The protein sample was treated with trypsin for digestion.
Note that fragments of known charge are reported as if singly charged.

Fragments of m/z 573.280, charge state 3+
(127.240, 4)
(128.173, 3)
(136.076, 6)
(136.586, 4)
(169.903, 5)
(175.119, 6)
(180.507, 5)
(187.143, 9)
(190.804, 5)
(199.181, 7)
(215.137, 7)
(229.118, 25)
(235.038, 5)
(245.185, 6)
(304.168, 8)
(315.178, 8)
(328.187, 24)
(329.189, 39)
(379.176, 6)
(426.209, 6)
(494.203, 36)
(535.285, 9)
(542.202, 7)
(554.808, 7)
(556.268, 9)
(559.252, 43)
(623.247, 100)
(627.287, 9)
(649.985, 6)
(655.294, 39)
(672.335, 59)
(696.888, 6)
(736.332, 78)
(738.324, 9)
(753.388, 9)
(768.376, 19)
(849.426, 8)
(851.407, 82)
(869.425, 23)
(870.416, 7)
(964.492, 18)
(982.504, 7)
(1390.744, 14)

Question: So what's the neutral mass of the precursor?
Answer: Subtract 1.00728 from the m/z and multiply the result by 3: 1716.818 Da.

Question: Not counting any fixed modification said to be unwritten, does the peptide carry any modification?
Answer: Yes. What should be reported: oxidation on M13.

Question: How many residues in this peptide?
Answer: Peptide length = 15 residues.

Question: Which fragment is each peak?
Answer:
175.119 → y1
379.176 → y3
494.203 → y4
623.247 → y5
736.332 → y6
849.426 → y7
542.202 → b5
655.294 → b6
768.376 → b7
869.425 → b8
982.504 → b9
315.178 → y3-CH4SO
559.252 → y5-CH4SO
672.335 → y6-CH4SO
851.407 → b8-H2O
426.209 → b8-H2O++
964.492 → b9-H2O
187.143 → internal LT-CO
215.137 → internal LT

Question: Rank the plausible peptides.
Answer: MSHEGILTILEDM[Oxidation]GR
Confidence: 99%